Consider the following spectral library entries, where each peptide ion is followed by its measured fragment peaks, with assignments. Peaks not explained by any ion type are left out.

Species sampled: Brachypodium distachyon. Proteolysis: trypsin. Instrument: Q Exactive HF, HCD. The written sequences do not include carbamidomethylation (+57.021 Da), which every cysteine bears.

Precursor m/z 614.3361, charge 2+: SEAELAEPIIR
[175.12,100] (y1+)
[217.08,40] (b2+)
[698.42,38] (y6+)
[498.34,34] (y4+)
[189.09,23] (a2+)
[811.51,22] (y7+)
[288.12,21] (b3+)
[1011.59,17] (y9+)
[627.39,16] (y5+)
[940.54,11] (y8+)
[314.17,8] (internal AEL)
[417.16,8] (b4+)
How sure: 99%

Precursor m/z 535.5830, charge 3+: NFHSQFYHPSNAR
[110.07,100] (imm(H))
[544.28,66] (y5+)
[120.08,23] (imm(F))
[136.08,21] (imm(Y))
[225.10,15] (internal HS)
[234.12,15] (a2+)
[175.12,11] (y1+)
[447.23,10] (y4+)
[681.34,8] (y6+)
[272.65,6] (y5++)
[527.26,6] (y5-NH3+)
[216.10,6] (internal SQ)
[381.17,5] (b6++)
[761.34,4] (b6+)
[285.13,4] (internal FH)
[500.23,4] (internal FHSQ)
[246.16,3] (y2+)
[360.20,3] (y3+)
[158.09,3] (y1-NH3+)
[341.18,3] (y6++)
How sure: 99%

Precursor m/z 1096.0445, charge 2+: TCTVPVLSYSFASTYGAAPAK
[345.12,100] (b3-H2O+)
[363.13,62] (b3+)
[1729.88,56] (y17+)
[262.09,56] (b2+)
[444.19,52] (b4-H2O+)
[315.20,34] (y3+)
[197.13,23] (internal VP)
[865.44,21] (y9+)
[129.10,20] (y1-H2O+)
[1420.68,19] (y14+)
[1170.58,18] (y12+)
[1533.77,16] (y15+)
[514.30,15] (y6+)
[1333.65,14] (y13+)
[386.24,14] (y4+)
[147.11,12] (y1+)
[310.21,11] (internal PVL)
[936.48,11] (y10+)
[434.21,11] (a4+)
[462.20,11] (b4+)
[169.13,10] (internal VP-CO)
[677.36,9] (y7+)
[397.24,9] (internal TVPV)
[778.40,8] (y8+)
[1083.53,8] (y11+)
[201.12,7] (y2-NH3+)
[136.08,7] (imm(Y))
[218.15,5] (y2+)
[234.09,5] (a2+)
[120.08,5] (imm(F))
[541.24,4] (b5-H2O+)
[143.08,4] (internal AA)
[130.09,4] (y1-NH3+)
How sure: 99%